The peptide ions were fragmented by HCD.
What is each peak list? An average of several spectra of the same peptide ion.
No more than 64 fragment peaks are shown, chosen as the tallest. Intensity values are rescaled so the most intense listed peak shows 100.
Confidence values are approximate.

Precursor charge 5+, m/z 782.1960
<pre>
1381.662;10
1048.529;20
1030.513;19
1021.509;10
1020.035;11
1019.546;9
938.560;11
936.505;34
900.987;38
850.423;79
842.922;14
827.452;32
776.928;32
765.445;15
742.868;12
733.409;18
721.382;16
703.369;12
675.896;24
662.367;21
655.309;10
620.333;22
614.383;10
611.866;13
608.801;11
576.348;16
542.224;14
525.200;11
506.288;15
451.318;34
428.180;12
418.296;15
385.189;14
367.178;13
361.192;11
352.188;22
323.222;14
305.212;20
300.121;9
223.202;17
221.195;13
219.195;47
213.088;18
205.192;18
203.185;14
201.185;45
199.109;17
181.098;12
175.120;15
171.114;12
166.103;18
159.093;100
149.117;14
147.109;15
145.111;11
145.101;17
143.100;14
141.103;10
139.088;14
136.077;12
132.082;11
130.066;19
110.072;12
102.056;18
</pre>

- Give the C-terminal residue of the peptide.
  Lysine (K).

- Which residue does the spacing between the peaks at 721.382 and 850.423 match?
  For a gap of 129.041, the match is glutamate (E), with residue mass 129.043.

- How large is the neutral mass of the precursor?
  M = (m/z − 1.00728) × 5 = 3905.944 Da.

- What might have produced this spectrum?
  (itraq8)-SNNTEPTWFPDSQNLAFTSDQAGRPQVYK(itraq8)
Confidence in the match: 99%

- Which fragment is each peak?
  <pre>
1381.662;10 b9
1048.529;20 b7
1030.513;19 b7-H2O
1021.509;10 ?
1020.035;11 ?
1019.546;9 ?
938.560;11 y5
936.505;34 y14²⁺
900.987;38 y13²⁺
850.423;79 b5
842.922;14 ?
827.452;32 y12²⁺
776.928;32 y11²⁺
765.445;15 ?
742.868;12 ?
733.409;18 y10²⁺
721.382;16 b4
703.369;12 b4-H2O
675.896;24 y9²⁺
662.367;21 y15³⁺
655.309;10 int PDSQNL
620.333;22 b3
614.383;10 y2
611.866;13 y8²⁺
608.801;11 ?
576.348;16 y7²⁺
542.224;14 int PDSQN
525.200;11 ?
506.288;15 b2
451.318;34 y1
428.180;12 int PDSQ
418.296;15 ?
385.189;14 int PTW
367.178;13 int PTW-H2O
361.192;11 ?
352.188;22 ?
323.222;14 ?
305.212;20 whole tag
300.121;9 int PDS
223.202;17 ?
221.195;13 ?
219.195;47 ?
213.088;18 int PD
205.192;18 ?
203.185;14 ?
201.185;45 ?
199.109;17 int PT
181.098;12 int PT-H2O
175.120;15 ?
171.114;12 int PT-CO
166.103;18 ?
159.093;100 Imm-W
149.117;14 ?
147.109;15 ?
145.111;11 ?
145.101;17 ?
143.100;14 ?
141.103;10 ?
139.088;14 ?
136.077;12 Imm-Y
132.082;11 ?
130.066;19 ?
110.072;12 ?
102.056;18 Imm-E
</pre>

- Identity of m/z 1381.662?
  m/z 1381.662 represents b9, namely the first 9 residues (SNNTEPTWF), charge 1+.

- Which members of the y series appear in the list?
  y1, y2, y5, y7, y8, y9, y10, y11, y12, y13, y14 and y15.

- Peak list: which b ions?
  b2, b3, b4, b5, b7 and b9.

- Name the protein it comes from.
  Tol-Pal system protein TolB (tolB, P0A855), residues 288 to 316.